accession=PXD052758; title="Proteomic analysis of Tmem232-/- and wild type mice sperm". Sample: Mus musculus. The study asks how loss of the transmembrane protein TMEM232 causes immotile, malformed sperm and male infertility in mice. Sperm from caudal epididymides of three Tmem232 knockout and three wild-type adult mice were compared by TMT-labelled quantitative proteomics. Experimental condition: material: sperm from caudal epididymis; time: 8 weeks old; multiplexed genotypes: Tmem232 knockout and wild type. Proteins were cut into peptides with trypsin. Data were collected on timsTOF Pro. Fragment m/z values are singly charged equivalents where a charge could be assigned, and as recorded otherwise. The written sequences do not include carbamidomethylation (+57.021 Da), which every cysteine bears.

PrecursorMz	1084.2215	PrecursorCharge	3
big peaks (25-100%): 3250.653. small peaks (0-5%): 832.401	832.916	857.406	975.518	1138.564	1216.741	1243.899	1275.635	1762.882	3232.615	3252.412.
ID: KPNQPYEWISYKEVAELAECIGSGLIQK
Match probability: 0.60
Close rivals: none
Measured neutral mass: 3249.643 Da
Peaks accounted for: y9 at 975.518; b7 at 857.406; b13++ at 832.401; b19++ at 1138.564